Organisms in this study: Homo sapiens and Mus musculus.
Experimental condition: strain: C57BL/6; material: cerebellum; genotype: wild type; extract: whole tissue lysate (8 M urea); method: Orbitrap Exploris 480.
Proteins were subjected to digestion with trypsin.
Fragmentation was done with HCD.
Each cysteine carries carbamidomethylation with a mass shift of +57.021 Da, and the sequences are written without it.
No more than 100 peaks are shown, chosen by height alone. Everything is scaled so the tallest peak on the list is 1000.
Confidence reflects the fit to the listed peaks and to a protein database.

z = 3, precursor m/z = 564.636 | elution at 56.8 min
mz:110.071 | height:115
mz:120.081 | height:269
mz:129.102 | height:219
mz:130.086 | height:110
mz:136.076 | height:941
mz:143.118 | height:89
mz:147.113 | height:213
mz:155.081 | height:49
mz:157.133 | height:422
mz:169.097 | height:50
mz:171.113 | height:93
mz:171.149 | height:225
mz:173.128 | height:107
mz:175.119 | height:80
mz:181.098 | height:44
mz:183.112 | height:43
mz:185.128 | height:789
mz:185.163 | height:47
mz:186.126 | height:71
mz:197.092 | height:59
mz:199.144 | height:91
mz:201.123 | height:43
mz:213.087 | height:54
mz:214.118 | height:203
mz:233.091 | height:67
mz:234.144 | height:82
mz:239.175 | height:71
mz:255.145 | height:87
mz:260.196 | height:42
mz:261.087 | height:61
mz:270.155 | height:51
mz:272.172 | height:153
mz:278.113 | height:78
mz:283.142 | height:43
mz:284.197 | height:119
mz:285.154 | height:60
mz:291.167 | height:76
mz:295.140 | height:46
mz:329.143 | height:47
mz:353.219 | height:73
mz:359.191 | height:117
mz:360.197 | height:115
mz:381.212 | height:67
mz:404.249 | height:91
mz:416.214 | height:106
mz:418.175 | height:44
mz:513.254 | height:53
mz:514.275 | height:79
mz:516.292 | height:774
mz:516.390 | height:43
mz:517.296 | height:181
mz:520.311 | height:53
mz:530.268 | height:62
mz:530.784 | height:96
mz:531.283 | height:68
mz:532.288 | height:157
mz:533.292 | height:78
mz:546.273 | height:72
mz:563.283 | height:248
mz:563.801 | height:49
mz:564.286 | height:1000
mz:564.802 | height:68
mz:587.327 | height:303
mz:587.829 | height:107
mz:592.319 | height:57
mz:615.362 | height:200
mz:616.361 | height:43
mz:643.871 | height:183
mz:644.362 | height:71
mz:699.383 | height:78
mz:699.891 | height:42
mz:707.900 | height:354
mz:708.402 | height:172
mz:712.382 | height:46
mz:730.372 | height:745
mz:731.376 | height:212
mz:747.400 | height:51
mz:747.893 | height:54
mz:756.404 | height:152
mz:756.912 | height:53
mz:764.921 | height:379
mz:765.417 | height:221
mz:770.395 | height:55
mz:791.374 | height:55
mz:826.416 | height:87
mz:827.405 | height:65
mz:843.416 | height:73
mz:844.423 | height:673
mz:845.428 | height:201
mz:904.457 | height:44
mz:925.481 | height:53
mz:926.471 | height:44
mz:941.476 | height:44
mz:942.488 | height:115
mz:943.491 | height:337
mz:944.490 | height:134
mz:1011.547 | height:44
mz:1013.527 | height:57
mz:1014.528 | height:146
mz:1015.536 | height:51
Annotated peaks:
129.10 y1-H2O
130.09 y1-NH3
136.08 immonium Y
147.11 y1
234.14 y2
261.09 b2-NH3
278.11 b2
291.17 y3
404.25 y4
530.78 y9^2
531.28 y9^2 M+1
587.33 y10^2
587.83 y10^2 M+1
643.87 y11^2
699.38 y12-NH3^2
699.89 y12-NH3^2 M+1
707.90 y12^2
708.40 y12^2 M+1
756.40 y13-NH3^2
756.91 y13-NH3^2 M+1
764.92 y13^2
765.42 y13^2 M+1
791.37 y7
904.46 y8
1013.53 b8-NH3
Putative IDs: {"YNQLLRIEEELGSK": "tentative, 50%", "YNQILRIEEELGSK": "tentative, 50%"}
Mass alone cannot separate the I and L versions.
Measured neutral mass: 1690.886 Da